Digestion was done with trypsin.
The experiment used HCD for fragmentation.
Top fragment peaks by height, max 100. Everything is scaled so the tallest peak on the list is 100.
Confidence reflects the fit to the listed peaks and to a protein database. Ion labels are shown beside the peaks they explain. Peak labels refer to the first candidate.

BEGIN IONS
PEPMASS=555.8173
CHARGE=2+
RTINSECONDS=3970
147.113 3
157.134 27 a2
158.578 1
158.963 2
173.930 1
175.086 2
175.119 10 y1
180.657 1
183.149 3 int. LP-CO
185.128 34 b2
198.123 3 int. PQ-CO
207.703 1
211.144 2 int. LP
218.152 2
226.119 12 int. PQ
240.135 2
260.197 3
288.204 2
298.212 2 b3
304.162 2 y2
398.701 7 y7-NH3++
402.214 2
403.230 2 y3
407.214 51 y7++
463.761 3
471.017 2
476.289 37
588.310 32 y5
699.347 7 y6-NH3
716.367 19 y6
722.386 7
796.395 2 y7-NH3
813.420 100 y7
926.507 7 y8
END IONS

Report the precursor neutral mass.
The calculation (m/z − 1.00728) × 2 returns 1109.620 Da.

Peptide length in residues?
Peptide length = 10 residues.

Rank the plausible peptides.
ALLPQGQVER
Estimated probability: 0.99
Alternatives: n/a

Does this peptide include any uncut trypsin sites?
It has none.